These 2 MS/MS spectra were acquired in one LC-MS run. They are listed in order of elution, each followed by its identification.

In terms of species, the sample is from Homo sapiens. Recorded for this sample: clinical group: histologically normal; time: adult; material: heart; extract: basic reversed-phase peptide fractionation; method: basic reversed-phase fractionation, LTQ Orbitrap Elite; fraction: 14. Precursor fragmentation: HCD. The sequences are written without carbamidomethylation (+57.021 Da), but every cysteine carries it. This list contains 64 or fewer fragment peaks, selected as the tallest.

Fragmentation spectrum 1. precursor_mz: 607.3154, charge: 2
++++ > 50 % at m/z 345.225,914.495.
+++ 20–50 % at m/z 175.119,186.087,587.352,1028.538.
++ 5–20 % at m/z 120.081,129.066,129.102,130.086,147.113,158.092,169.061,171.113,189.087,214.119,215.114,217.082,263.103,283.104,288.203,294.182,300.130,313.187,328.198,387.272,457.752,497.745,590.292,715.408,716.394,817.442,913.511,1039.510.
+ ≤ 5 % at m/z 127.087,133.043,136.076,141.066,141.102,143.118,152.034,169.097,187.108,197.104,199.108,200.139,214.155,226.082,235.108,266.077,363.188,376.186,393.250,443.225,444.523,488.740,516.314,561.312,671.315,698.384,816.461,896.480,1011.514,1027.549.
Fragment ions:
175.119 → y1 +R
288.203 → y2 +L
387.272 → y3 +V
516.314 → y4 +E
587.352 → y5 +A
294.182 → y5(2+)
716.394 → y6 +Q(deam)
817.442 → y7 +T
914.495 → y8 +P
457.752 → y8(2+)
1028.538 → y9 +N
186.087 → b2 +GQ
300.130 → b3 +N
1039.510 → b10
698.384 → y6-H2O
896.480 → y8-H2O
1011.514 → y9-NH3
169.061 → b2-NH3
283.104 → b3-NH3
158.092 → a2
171.113 → internal-PT-CO
199.108 → internal-PT
Assignment: GQNPTQ(deam)AEVLR
Chance of being right: 0.99
Precursor error: +5.3 ppm; Bonds covered: 9 of 10; Precursor neutral mass: 1212.616 Da

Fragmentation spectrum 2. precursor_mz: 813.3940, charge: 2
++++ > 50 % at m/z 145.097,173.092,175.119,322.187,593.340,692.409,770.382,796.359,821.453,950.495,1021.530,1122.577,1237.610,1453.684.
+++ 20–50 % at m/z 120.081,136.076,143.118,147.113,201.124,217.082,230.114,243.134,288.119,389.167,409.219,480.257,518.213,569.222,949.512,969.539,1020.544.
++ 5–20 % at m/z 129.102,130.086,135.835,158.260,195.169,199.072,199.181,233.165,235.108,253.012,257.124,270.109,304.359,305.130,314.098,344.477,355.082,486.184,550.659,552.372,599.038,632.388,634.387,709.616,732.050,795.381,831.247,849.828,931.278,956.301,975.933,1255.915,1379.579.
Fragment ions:
175.119 → y1 +R
322.187 → y2 +F
409.219 → y3 +S
480.257 → y4 +A
593.340 → y5 +I
692.409 → y6 +V
821.453 → y7 +Q(deam)
950.495 → y8 +E
1021.530 → y9 +A
1122.577 → y10 +T
1237.610 → y11 +D
1453.684 → y13 +DT
173.092 → b2 +TA
288.119 → b3 +D
389.167 → b4 +T
270.109 → b3-H2O
486.184 → b5-H2O
145.097 → a2
199.072 → internal-DT-H2O
217.082 → internal-DT
235.108 → internal-SF
120.081 → immonium F
Assignment: TADTDTAEQ(deam)VIASFR
Chance of being right: 0.90
Precursor error: +9.5 ppm; Bonds covered: 13 of 14; Precursor neutral mass: 1624.773 Da